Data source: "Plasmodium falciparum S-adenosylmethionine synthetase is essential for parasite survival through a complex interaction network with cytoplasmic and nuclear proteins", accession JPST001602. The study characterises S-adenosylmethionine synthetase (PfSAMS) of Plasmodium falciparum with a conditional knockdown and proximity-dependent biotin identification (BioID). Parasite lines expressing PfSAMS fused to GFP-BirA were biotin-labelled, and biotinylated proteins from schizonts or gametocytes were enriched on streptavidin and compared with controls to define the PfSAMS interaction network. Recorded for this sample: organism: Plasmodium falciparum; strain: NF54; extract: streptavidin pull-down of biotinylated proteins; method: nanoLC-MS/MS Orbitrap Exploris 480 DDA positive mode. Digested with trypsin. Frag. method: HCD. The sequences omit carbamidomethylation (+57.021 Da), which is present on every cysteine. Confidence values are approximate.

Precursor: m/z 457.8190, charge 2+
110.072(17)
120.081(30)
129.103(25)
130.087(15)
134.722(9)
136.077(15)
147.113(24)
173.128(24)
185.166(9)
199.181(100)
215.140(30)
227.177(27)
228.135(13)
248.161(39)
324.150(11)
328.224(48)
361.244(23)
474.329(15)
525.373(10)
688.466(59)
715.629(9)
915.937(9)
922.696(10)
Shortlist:
1. IITLLITK	confident
Formula: C44H83N9O11 | Precursor error: +2.4 ppm | Share of listed intensity explained: 71% | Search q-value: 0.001 | Order not fixed by the main ion series: none
Peak labels:
110.072(17) ?
120.081(30) ?
129.103(25) y1-18
130.087(15) y1-17
134.722(9) ?
136.077(15) ?
147.113(24) y1
173.128(24) ?
185.166(9) ?
199.181(100) a2
215.140(30) int IT
227.177(27) b2
228.135(13) ?
248.161(39) y2
324.150(11) ?
328.224(48) b3
361.244(23) y3
474.329(15) y4
525.373(10) ?
688.466(59) y6
715.629(9) ?
915.937(9) ?
922.696(10) ?